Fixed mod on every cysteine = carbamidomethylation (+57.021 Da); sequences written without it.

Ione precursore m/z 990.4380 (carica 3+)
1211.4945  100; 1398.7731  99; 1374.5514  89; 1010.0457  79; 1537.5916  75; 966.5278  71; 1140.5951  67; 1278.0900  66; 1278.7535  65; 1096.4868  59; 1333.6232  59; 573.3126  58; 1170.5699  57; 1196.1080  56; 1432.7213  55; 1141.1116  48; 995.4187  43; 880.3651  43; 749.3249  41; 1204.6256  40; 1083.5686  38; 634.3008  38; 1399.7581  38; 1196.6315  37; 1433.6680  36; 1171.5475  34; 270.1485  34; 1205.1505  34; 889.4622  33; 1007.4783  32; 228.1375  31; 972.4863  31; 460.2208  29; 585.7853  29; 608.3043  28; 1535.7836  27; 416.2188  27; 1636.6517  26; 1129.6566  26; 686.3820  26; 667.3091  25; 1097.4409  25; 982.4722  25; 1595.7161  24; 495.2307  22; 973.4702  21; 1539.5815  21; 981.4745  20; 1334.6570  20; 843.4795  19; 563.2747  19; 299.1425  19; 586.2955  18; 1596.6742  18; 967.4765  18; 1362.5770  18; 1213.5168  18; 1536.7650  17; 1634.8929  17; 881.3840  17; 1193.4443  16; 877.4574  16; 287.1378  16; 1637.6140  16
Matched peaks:
  287.1378 y2-NH3
  495.2307 b9-H2O(2+)
  585.7853 b10(2+)
  608.3043 b5
  634.3008 y5
  667.3091 b11(2+)
  749.3249 y6
  880.3651 y7
  1007.4783 b9
  1193.4443 y10-H2O
  1333.6232 b11
  1374.5514 y11
  1537.5916 y12
  1595.7161 b13
  1636.6517 y13
Candidate peptides:
  EDLHLPSTNYYVYYDTDMDQAMER, 0.90
Calculated monoisotopic mass: 2968.2531 Da
Mass error: +13.1 ppm
Share of listed intensity explained: 24%
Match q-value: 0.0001
From protein: All-trans-retinol 13,14-reductase (RETSAT, Q6NUM9)
Location: 399-422
Species: Homo sapiens
Observed mass: 2968.292 Da
Order taken from the database: E1-L5, P6-N9, Y14-D17, Q20-R24

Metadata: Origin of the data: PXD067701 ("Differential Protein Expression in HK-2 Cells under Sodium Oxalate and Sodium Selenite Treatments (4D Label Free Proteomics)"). The sample material stems from Homo sapiens. Sample conditions: strain: HK-2; material: cells. The proteins had been digested by trypsin. Tandem mass spectra were obtained on Q Exactive by means of HCD fragmentation.